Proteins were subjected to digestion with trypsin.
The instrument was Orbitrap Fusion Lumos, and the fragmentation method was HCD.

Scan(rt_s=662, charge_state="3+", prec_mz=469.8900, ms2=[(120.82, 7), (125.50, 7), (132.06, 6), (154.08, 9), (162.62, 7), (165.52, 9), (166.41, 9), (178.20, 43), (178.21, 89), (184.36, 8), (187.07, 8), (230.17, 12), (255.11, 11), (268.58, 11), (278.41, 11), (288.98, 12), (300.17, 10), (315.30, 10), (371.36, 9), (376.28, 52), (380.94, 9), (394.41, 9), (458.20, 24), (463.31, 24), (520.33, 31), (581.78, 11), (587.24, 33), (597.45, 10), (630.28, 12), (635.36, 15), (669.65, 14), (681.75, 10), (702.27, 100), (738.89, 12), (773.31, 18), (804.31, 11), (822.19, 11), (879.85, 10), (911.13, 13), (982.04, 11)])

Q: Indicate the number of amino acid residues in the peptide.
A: 11 residues in total.

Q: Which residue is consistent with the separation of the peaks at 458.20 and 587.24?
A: Observed 129.04, residue mass 129.04, matched to glutamate (E).

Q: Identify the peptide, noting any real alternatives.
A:
* DRGEEDADGSK[+229.1629], secure, 99%

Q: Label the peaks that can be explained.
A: 376.28: y(1), 463.31: y(2), 520.33: y(3), 635.36: y(4), 458.20: b(4), 587.24: b(5), 702.27: b(6), 773.31: b(7), 255.11: b(2)-NH3, 187.07: int GE, 230.17: whole tag

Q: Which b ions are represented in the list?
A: b4, b5, b6 and b7.